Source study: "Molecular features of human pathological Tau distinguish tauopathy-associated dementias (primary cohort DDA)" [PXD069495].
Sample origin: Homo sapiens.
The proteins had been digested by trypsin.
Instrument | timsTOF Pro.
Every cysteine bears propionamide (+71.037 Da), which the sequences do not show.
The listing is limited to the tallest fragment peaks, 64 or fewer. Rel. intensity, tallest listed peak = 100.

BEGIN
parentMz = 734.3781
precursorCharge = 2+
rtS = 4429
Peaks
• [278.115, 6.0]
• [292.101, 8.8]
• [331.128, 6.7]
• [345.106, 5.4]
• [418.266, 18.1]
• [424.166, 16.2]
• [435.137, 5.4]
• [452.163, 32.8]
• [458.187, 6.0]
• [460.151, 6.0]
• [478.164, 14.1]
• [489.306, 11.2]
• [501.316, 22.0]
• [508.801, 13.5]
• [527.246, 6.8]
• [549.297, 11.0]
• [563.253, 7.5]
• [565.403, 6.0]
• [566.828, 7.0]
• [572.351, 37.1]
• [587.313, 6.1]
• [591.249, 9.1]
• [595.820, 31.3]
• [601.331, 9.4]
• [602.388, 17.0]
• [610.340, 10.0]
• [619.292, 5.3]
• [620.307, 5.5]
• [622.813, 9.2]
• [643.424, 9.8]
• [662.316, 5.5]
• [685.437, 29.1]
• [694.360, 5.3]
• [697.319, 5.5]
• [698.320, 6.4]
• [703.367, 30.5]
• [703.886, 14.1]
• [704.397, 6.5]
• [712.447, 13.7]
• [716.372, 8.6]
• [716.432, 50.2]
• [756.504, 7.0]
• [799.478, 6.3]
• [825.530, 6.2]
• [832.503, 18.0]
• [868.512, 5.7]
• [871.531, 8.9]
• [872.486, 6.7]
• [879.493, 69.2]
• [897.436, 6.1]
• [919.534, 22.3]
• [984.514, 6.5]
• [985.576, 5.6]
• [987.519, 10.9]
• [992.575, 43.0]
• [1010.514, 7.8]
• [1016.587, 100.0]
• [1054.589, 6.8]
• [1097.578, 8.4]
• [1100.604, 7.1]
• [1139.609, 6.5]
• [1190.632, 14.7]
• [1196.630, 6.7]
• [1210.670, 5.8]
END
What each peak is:
501.316  y5
572.351  y6 +A
685.437  y7 +L
832.503  y8 +F
919.534  y9 +S
1016.587  y10 +P
508.801  y10^2
1190.632  y11 +C
595.820  y11^2
278.115  b2 +YN
452.163  b3 +C
587.313  y11-NH3^2
435.137  b3-NH3
424.166  a3
Peptide call: YNCPSFLAAALAR 0.99
Elemental formula: C66H102N18O18S
Monoisotopic mass: 1466.7340 Da
Precursor mass error: +5.2 ppm
Backbone bonds with an ion: 7 of 12
Taxon: Homo sapiens
Residues whose order the peaks leave open: Y1-N2, A9-R13
Apparently also in the isolation window: DASGM[+15.9949]LYNLASAIK, charge 2, m/z 735.37; its peaks: y4 418.266, y5 489.306, y6 602.388, y7 716.432, y8 879.493, y9 992.575, y10 1139.609, y11 1196.630